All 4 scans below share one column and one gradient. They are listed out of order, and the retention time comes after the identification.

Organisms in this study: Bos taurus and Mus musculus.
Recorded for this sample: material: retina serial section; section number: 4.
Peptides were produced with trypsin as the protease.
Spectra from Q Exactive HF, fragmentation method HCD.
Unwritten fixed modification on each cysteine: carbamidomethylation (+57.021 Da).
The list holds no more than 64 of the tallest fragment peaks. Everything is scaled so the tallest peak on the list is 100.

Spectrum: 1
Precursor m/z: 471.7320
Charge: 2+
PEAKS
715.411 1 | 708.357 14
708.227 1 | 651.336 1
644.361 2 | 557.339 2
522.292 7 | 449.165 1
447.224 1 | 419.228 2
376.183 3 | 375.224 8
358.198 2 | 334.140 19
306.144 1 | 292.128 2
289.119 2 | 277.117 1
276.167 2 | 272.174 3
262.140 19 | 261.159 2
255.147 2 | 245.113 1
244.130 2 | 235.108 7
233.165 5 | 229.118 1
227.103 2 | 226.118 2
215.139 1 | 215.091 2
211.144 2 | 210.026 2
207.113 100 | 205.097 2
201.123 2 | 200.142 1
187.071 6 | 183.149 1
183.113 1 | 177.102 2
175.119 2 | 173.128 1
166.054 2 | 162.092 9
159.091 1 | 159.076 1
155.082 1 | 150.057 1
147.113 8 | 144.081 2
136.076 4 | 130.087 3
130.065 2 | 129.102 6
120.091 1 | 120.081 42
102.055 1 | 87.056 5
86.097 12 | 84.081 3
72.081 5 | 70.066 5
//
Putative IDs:
1. SFGEFIDK	0.99
Annotation:
147.113,y1
262.140,y2
375.224,y3
522.292,y4
651.336,y5
708.357,y6
235.108,b2
292.128,b3
129.102,y1-H2O
130.087,y1-NH3
244.130,y2-H2O
245.113,y2-NH3
358.198,y3-NH3
207.113,a2
159.076,internal GE-CO
177.102,internal FG-CO
187.071,internal GE
201.123,internal ID-CO
205.097,internal FG
229.118,internal ID
233.165,internal FI-CO
261.159,internal FI
277.117,internal EF
334.140,internal FGE
447.224,internal GEFI
84.081,immonium K-NH3
86.097,immonium L/I
102.055,immonium E
120.081,immonium F
RT (min): 56.6

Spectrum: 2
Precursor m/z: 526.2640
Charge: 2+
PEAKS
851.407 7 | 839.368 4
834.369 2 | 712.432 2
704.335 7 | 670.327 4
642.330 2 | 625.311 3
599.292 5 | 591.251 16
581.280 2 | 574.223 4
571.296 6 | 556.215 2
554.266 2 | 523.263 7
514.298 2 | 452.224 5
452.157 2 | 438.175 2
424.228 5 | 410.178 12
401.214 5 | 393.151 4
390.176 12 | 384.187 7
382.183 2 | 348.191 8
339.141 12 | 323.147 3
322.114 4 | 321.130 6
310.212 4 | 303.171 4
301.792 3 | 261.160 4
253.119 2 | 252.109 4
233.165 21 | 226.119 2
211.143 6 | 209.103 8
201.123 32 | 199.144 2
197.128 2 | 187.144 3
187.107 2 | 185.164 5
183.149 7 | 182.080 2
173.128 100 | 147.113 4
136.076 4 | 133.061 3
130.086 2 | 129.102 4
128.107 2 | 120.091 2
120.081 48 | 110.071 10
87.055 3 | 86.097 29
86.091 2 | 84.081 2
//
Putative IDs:
1. SLFISNHAY	0.99
Annotation:
182.080,y1
253.119,y2
390.176,y3
591.251,y5
704.335,y6
851.407,y7
201.123,b2
348.191,b3
574.223,y5-NH3
834.369,y7-NH3
173.128,a2
209.103,internal HA
233.165,internal LF-CO
252.109,internal NH
261.160,internal LF
321.130,internal SNH-H2O
323.147,internal NHA
339.141,internal SNH
410.178,internal SNHA
452.224,internal ISNH
86.097,immonium L/I
87.055,immonium N
110.071,immonium H
120.081,immonium F
136.076,immonium Y
RT (min): 59.4

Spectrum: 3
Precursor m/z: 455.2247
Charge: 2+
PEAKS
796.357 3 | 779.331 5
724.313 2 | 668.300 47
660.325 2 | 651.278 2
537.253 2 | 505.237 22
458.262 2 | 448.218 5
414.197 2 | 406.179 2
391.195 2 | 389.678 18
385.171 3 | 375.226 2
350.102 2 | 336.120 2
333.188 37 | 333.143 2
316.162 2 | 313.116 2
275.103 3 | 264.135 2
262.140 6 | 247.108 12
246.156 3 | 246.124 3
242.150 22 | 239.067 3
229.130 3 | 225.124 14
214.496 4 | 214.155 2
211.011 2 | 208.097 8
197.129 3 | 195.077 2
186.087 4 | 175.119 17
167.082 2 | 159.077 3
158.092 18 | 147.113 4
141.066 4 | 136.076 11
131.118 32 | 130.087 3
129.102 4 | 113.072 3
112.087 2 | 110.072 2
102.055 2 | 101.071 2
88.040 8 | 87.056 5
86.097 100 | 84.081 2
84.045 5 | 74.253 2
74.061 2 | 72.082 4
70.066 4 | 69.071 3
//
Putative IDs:
1. IQYGDSAR	0.99
Annotation:
175.119,y1
246.156,y2
333.188,y3
448.218,y4
505.237,y5
668.300,y6
796.357,y7
242.150,b2
158.092,y1-NH3
229.130,y2-NH3
316.162,y3-NH3
651.278,y6-NH3
779.331,y7-NH3
389.678,y7-H2O 2+
225.124,b2-NH3
214.155,a2
141.066,internal SA-H2O
159.077,internal SA
336.120,internal YGD
84.045,immonium Q-NH3
86.097,immonium L/I
88.040,immonium D
101.071,immonium Q
112.087,immonium R-NH3
136.076,immonium Y
RT (min): 23.3

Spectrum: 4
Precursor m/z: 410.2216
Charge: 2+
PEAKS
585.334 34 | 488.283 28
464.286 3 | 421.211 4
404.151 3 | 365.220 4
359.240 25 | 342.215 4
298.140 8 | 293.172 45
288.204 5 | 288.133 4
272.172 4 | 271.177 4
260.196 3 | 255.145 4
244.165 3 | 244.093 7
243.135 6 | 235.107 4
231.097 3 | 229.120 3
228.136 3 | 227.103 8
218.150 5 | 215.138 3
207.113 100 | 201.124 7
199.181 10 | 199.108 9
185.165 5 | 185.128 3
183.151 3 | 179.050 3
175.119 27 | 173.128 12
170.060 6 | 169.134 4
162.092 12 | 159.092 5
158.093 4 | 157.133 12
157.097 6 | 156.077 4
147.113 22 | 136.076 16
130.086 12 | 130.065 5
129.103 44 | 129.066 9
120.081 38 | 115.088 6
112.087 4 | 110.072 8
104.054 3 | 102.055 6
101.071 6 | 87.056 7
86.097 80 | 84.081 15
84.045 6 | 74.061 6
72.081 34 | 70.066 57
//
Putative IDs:
1. SFPEALR	0.98
Annotation:
175.119,y1
288.204,y2
359.240,y3
488.283,y4
585.334,y5
293.172,y5 2+
235.107,b2
158.093,y1-NH3
271.177,y2-NH3
342.215,y3-NH3
207.113,a2
157.133,internal AL-CO
185.128,internal AL
199.108,internal PE-CO
227.103,internal PE
298.140,internal PEA
70.066,immonium P
84.045,immonium E-H2O
86.097,immonium L/I
102.055,immonium E
112.087,immonium R-NH3
120.081,immonium F
RT (min): 48.1